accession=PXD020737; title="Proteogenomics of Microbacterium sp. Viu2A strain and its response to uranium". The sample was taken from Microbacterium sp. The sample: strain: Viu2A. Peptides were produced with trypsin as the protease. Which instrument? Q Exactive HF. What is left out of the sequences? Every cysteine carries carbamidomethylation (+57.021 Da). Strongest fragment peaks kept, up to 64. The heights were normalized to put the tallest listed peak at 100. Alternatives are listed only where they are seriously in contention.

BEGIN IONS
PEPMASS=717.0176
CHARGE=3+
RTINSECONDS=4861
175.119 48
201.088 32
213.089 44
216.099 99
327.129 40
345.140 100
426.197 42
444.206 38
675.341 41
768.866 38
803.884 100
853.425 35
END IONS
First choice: SGAEVVAADFSPGMLAEGERR (prob. 90%)
PTMs: none
Calculated mass: 2148.0270 Da
Share of listed intensity explained: 88%
Neutral mass: 2148.031 Da
Peak assignments: [(175.119, "y1"), (675.341, "y12++"), (803.884, "y15++"), (853.425, "y16++"), (216.099, "b3"), (345.140, "b4"), (444.206, "b5"), (327.129, "b4-H2O"), (426.197, "b5-H2O"), (201.088, "internal AE")]